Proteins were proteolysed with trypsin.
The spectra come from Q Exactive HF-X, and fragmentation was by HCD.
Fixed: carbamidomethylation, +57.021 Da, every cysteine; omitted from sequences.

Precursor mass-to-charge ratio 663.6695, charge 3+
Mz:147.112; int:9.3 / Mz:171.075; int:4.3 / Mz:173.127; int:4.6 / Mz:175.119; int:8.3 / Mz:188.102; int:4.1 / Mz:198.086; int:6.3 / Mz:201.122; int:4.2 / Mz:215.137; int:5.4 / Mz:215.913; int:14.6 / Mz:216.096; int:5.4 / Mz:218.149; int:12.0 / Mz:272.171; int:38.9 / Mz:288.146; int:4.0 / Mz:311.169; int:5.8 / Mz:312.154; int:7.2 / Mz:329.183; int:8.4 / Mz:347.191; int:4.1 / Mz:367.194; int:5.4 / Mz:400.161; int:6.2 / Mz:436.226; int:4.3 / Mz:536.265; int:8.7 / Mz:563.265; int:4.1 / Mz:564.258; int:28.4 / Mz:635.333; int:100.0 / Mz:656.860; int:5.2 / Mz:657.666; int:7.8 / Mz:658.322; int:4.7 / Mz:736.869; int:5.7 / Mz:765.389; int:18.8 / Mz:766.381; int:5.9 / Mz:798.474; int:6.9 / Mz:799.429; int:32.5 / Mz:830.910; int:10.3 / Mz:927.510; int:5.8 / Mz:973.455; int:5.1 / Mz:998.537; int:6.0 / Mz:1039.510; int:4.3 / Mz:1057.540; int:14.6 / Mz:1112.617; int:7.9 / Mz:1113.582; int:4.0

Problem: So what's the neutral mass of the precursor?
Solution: Computed: 1987.987 Da. Method: (m/z − 1.00728) × 3.

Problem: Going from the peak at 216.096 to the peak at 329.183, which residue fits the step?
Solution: The residue mass of leucine or isoleucine (L/I) is 113.084, which matches the gap of 113.087.

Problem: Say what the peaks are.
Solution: y1 +K (147.112) | y2 +A (218.149) | y3 +E (347.191) | y7 (799.429) | y8 +K (927.510) | y10 +NA (1112.617) | y12^2 +SI (656.860) | y13^2 +C (736.869) | y14^2 +G (765.389) | y15^2 +M (830.910) | b2 +QS (216.096) | b3 +L (329.183) | y2-17 (201.122) | b2-18 (198.086) | b3-18 (311.169) | b3-17 (312.154) | a2 (188.102) | prec-18^3 (657.666)

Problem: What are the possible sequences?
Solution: QSLMGCSINAKPNQIEAK 0.99

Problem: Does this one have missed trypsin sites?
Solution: None were missed.

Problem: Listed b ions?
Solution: b2 and b3.

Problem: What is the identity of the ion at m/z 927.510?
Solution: m/z 927.510 is assigned as y8, that is, the last 8 residues (KPNQIEAK), charge 1+.

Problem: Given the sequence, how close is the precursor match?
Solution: That is an error of +2.4 ppm, since the calculated m/z is 663.6679.